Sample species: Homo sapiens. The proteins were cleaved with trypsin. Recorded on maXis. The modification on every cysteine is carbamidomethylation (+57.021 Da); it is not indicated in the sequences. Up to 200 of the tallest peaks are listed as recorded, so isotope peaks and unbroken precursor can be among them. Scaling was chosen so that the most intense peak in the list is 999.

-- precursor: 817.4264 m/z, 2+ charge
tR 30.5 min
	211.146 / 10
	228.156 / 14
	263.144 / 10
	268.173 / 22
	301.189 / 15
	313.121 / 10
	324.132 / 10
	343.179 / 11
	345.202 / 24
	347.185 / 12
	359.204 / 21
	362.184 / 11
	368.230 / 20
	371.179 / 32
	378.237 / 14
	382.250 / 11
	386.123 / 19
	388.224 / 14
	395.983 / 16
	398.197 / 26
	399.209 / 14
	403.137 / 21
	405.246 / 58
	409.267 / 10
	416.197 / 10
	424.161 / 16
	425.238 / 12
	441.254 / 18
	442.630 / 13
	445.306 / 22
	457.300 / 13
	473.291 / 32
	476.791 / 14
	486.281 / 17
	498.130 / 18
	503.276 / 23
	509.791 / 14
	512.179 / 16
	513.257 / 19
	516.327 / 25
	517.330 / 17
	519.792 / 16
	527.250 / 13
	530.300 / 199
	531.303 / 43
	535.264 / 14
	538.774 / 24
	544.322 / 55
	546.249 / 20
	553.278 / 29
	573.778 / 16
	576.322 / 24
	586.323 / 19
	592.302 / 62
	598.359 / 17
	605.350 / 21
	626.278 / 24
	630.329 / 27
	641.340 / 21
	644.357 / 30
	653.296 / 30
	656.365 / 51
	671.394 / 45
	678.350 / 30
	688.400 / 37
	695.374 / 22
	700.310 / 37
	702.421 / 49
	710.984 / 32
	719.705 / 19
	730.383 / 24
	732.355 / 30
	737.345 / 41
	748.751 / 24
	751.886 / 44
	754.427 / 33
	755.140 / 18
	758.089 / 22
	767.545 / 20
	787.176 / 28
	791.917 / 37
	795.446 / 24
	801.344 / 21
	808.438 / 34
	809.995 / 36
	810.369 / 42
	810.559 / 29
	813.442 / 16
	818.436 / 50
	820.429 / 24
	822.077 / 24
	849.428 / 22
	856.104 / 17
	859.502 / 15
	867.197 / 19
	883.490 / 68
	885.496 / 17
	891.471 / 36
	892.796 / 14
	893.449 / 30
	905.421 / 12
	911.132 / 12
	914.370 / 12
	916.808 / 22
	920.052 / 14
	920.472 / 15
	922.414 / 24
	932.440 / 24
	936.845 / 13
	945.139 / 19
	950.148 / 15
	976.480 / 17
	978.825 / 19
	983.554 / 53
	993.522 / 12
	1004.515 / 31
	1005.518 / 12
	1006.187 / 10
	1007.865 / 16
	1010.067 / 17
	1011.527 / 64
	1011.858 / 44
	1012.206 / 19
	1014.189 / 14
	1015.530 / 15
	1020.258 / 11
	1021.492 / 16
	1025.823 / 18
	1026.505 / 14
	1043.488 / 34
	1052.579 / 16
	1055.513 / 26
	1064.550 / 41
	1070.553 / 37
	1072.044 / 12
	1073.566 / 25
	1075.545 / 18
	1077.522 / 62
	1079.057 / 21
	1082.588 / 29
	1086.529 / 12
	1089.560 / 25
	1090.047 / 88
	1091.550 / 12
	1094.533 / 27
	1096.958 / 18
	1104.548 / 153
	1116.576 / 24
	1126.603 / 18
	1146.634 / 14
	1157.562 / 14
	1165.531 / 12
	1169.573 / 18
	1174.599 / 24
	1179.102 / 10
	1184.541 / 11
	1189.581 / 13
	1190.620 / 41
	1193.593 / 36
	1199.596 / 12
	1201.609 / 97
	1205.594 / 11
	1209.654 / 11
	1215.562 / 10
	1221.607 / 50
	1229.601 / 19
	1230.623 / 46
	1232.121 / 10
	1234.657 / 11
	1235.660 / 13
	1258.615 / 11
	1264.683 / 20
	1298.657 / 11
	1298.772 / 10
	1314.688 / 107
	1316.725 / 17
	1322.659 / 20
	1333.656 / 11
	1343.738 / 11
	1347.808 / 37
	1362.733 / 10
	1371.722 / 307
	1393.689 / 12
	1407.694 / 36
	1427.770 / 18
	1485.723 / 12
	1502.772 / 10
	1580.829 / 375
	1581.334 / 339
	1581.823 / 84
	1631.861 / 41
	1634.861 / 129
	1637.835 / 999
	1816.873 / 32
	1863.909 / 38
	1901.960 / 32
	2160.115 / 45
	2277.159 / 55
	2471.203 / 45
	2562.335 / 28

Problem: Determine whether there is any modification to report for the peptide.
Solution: Modifications to report: none.

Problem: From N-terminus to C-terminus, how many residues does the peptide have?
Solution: The peptide has 14 residues.

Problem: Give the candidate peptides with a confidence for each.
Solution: KIYPTVNCQPLGMI
Probability: 0.99

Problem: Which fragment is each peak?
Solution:
mz,ion
263.144,y2
530.300,y5
932.440,y8
1229.601,y11
405.246,b3
702.421,b6
976.480,b8
1104.548,b9
1201.609,b10
1314.688,b11
1371.722,b12
1502.772,b13
751.886,b13++
641.340,y6-NH3
388.224,b3-NH3
586.323,b5-NH3
1086.529,b9-H2O
592.302,b10-H2O++
1485.723,b13-NH3
808.438,precursor-H2O++
399.209,int PLGM
700.310,int PTVNCQ
531.303,y5 13C

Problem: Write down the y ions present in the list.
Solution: y2, y5, y8 and y11.

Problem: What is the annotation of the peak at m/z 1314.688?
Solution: m/z 1314.688 is assigned as b11, that is, the first 11 residues (KIYPTVNCQPL), charge 1+.

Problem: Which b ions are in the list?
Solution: b3, b6, b8, b9, b10, b11, b12 and b13.

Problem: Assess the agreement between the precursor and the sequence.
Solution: The deviation from the calculated m/z of 817.4257 is +0.9 ppm.